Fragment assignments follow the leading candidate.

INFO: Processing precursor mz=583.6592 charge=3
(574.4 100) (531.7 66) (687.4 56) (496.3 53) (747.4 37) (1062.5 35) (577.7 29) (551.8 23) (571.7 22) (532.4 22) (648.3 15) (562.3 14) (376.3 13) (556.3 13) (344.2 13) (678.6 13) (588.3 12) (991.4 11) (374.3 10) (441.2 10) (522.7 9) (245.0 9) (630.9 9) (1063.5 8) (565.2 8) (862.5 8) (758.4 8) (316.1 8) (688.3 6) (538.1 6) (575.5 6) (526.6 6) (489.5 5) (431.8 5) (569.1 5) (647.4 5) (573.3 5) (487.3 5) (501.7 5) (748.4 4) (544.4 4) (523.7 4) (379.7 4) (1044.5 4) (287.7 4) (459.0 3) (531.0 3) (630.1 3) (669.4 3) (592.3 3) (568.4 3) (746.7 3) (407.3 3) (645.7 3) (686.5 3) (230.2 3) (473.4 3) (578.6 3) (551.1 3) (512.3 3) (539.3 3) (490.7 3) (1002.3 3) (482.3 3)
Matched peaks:
| m/z | ion |
|---|---|
| 376.3 | y1 +K(tmt) |
| 230.2 | y2 2+ +T(-h2o) |
| 574.4 | y3 +D |
| 287.7 | y3 2+ |
| 687.4 | y4 +I |
| 344.2 | y4 2+ |
| 758.4 | y5 +A |
| 501.7 | y7 2+ +DE |
| 648.3 | b4 |
| 747.4 | b5 +V |
| 374.3 | b5 2+ |
| 862.5 | b6 +D |
| 431.8 | b6 2+ |
| 991.4 | b7 +E |
| 496.3 | b7 2+ |
| 1062.5 | b8 +A |
| 531.7 | b8 2+ |
| 588.3 | b9 2+ +I |
| 441.2 | y2-H2O |
| 556.3 | y3-H2O |
| 669.4 | y4-H2O |
| 487.3 | b7-H2O 2+ |
| 1044.5 | b8-H2O |
| 522.7 | b8-H2O 2+ |
| 678.6 | b11-H2O 2+ or y11-NH3 2+ |
| 577.7 | precursor-H2O 3+ |
| 575.5 | y3 13C |
| 688.3 | y4 13C |
| 748.4 | b5 13C |
| 1063.5 | b8 13C |
Best match: (tmt)-M(ox)TGLVDEAIDT(-h2o)K(tmt), 85%
PTMs: a TMT 6/10/11-plex tag on the N-terminus, oxidation on M1, dehydration on T11 and a TMT 6/10/11-plex tag on K12
Elemental formula: C70[13C]8H131N15[15N]2O25S
Calculated mass: 1747.9432 Da
Precursor mass error: +7.2 ppm
Intensity explained: 73%
Bond coverage: 8 of 11
Protein match: Vinculin (VCL, P18206)
Location: 709-720
Precursor neutral mass: 1747.956 Da
Stretches of unproven order: M1-L4

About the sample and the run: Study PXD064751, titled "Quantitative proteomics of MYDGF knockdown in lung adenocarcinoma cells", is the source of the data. This one is from Homo sapiens. Digested with trypsin. Measured on Orbitrap Fusion Lumos (CID). MS2 resolution: low (0.5 m/z tolerance).